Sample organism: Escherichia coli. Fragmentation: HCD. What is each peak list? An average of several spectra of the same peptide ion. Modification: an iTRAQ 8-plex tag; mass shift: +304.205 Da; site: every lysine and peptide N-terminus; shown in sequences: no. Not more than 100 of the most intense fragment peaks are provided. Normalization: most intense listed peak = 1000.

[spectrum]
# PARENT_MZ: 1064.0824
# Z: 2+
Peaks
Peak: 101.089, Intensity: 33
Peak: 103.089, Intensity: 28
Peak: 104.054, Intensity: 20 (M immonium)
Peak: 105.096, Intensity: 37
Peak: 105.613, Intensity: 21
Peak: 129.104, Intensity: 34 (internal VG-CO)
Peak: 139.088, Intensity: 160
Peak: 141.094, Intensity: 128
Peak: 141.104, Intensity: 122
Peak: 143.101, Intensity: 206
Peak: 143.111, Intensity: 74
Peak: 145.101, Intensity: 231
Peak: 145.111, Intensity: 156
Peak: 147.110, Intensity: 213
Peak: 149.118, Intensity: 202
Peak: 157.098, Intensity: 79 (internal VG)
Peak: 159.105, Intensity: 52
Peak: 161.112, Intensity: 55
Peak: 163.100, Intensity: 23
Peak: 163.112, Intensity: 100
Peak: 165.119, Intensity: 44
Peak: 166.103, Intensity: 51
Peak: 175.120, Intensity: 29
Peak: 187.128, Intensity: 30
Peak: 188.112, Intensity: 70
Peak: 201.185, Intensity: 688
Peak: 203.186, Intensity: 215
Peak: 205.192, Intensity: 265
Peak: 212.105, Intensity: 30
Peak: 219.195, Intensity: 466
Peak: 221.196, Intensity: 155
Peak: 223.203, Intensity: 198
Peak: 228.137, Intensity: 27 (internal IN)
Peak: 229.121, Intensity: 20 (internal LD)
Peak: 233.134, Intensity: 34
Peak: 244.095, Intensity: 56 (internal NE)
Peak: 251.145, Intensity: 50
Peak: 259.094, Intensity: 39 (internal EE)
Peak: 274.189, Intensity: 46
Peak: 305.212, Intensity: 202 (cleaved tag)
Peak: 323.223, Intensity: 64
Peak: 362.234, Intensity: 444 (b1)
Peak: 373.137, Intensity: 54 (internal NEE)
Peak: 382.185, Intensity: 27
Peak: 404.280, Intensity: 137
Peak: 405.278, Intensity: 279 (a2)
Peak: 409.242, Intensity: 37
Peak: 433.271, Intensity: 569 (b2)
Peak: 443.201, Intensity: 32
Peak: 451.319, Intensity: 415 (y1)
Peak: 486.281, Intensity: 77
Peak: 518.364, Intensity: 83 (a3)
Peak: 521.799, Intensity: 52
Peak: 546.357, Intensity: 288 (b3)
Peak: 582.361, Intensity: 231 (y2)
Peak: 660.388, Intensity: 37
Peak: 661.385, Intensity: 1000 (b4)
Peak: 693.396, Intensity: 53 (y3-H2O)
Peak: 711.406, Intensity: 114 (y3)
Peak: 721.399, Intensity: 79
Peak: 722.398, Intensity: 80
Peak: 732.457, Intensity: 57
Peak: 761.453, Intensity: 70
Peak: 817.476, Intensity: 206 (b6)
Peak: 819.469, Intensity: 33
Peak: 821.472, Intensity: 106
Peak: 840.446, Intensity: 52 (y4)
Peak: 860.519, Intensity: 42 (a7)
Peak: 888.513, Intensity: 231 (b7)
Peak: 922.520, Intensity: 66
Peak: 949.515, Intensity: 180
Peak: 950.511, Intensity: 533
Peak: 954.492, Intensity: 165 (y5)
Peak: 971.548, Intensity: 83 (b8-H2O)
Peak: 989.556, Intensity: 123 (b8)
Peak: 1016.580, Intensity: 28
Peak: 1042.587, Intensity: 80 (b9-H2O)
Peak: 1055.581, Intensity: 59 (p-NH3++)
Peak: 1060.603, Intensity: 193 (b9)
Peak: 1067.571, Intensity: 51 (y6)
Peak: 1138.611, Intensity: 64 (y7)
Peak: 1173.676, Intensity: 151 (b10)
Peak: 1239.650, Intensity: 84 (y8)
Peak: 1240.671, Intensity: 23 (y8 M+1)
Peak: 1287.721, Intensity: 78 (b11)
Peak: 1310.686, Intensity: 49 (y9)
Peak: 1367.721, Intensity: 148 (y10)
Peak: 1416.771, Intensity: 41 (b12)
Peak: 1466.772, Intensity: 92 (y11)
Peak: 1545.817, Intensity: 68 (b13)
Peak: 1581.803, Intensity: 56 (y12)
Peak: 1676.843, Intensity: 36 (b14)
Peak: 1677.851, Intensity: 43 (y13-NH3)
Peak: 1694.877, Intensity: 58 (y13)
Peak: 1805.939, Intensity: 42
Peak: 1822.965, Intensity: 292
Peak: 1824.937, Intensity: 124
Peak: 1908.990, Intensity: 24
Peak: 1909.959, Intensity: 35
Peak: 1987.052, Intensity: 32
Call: GALDVGATAINEEMK - confident
Mods: only the fixed ones; Protein's organism: Escherichia coli; Residues whose order the peaks leave open: none